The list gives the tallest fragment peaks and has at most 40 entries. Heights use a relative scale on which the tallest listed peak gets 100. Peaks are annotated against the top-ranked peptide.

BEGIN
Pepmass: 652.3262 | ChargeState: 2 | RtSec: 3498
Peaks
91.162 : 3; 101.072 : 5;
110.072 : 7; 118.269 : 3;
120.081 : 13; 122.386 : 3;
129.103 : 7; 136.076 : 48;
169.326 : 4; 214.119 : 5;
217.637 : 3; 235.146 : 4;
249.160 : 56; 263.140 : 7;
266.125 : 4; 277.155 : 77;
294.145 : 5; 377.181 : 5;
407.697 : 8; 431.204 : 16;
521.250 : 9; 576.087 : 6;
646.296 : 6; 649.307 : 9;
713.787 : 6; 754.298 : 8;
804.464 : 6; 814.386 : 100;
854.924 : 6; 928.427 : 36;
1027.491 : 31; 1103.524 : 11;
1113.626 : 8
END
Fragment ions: 814.39 [y7]; 277.16 [b2]; 249.16 [a2]; 136.08 [imm. Y]; 928.43 [y8]; 1027.49 [y9]; 431.20 [y3]; 120.08 [imm. F]; 521.25 [internal-PANTH]; 649.31 [internal-PANTHQ]; 407.70 [y7^2]; 110.07 [imm. H]; 263.14 [internal-YV]; 646.30 [y5]; 294.15 [y2]; 377.18 [internal-YVN]; 101.07 [imm. Q]; 214.12 [internal-VN]; 266.13 [internal-HQ]; 235.15 [internal-YV-CO]
Assignment: IYVNPANTHQF
Chance of being right: 99%
Not ruled out: none close
Mods: none; Error: +1.7 ppm; Bonds covered: 6 of 10; Measured neutral mass: 1302.638 Da; Residues the ladder does not order: I1-Y2, P5-A6, N7-T8, Q10-F11

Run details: Sample from Homo sapiens. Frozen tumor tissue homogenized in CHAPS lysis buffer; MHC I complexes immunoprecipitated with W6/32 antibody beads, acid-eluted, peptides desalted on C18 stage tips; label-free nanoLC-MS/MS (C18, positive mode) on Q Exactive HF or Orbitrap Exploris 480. No protease was added before measurement.